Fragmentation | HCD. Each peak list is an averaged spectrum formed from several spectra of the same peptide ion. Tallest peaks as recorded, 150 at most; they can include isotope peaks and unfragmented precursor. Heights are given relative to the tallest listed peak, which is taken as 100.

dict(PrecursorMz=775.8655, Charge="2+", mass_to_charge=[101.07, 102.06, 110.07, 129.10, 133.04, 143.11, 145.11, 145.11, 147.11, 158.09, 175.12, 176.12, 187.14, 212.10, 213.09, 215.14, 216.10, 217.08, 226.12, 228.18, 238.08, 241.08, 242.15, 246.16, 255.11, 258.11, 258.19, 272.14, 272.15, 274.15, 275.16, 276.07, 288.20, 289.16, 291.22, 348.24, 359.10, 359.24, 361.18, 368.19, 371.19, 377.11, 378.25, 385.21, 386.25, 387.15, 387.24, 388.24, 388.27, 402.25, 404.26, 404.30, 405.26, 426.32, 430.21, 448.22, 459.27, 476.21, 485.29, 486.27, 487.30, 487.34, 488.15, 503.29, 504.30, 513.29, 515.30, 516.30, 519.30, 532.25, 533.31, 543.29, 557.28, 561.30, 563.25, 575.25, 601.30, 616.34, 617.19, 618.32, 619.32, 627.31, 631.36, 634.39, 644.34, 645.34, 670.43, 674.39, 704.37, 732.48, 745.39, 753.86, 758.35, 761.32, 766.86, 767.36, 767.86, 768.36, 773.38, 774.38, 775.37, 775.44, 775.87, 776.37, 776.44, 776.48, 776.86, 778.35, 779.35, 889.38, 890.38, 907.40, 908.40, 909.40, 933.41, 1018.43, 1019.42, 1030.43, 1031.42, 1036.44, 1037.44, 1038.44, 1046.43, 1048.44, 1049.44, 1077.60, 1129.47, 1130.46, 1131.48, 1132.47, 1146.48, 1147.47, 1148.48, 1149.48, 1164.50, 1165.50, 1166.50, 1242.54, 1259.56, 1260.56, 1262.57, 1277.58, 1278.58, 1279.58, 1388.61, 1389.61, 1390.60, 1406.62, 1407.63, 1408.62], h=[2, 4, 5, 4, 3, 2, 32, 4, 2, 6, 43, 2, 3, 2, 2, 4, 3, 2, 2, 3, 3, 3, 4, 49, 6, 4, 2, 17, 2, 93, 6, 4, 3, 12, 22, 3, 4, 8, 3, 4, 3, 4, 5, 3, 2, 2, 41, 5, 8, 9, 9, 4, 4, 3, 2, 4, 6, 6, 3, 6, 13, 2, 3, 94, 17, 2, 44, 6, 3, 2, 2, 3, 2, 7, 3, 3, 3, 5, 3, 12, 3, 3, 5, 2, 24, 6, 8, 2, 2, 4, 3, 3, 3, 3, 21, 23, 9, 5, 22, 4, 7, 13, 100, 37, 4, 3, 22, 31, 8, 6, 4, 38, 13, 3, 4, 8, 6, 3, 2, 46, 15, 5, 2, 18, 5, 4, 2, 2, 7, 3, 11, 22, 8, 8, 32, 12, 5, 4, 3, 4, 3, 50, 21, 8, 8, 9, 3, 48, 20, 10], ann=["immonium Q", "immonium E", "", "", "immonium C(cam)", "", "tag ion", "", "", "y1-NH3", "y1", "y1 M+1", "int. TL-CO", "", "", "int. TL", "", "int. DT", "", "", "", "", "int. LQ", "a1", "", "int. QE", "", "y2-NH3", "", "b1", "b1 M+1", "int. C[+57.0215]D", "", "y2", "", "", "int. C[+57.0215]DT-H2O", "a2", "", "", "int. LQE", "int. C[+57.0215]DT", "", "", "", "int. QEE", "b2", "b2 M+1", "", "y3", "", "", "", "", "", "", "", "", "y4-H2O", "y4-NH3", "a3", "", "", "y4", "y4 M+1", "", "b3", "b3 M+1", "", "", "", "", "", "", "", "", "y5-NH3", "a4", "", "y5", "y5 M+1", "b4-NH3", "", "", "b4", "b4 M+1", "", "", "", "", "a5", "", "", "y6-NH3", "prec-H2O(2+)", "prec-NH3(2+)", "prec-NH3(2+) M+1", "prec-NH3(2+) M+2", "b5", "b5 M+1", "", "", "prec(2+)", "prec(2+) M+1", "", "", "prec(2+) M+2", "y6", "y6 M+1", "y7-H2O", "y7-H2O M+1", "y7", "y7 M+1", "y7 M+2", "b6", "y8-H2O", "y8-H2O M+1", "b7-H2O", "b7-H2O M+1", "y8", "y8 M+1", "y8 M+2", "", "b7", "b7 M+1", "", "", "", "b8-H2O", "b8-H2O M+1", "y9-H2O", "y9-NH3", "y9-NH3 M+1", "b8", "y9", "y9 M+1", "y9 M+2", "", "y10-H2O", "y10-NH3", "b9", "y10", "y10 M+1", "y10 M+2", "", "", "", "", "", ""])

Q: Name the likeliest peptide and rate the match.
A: [+144.1021]-ELQEEC[+57.0215]DTLNR
ID confidence: secure

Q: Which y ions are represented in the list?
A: y1, y2, y3, y4, y5, y6, y7, y8, y9 and y10.

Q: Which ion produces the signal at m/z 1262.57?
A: Assignment for m/z 1262.57: b9, i.e. the first 9 residues (ELQEECDTL), charge 1+.

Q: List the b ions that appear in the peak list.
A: b1, b2, b3, b4, b5, b6, b7, b8 and b9.